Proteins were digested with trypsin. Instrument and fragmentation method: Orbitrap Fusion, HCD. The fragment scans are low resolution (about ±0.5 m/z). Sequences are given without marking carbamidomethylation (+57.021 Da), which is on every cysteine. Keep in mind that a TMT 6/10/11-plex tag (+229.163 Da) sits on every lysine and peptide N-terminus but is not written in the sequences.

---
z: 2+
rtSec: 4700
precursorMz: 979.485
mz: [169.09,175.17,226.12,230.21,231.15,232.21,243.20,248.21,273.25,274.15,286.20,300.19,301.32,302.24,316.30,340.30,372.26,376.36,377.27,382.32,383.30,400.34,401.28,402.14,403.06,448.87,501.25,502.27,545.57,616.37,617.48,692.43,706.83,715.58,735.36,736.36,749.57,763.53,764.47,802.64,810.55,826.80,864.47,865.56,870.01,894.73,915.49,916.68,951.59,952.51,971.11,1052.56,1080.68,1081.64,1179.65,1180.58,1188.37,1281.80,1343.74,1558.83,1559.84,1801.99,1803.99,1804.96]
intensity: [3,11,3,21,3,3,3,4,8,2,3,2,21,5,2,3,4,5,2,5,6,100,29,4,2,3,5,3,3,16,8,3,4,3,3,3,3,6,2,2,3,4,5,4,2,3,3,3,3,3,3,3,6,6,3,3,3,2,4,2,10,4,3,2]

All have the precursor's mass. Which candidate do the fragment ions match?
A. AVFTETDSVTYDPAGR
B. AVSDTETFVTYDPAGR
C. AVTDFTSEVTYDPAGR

Result: C, AVTDFTSEVTYDPAGR. Matched b and y ions stand at 7 for A, 8 for B and 12 for C.

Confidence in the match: secure
Assignments:
y1: 175.17
y2: 232.21
b1: 301.32
b3: 501.25
b4: 616.37
b5: 763.53
b6: 864.47
b7: 951.59
b8: 1080.68
b9: 1179.65
y3-NH3: 286.20
a1: 273.25
a2: 372.26
a8: 1052.56
b2 or y4: 400.34
b4 isotope: 617.48
b5 isotope: 764.47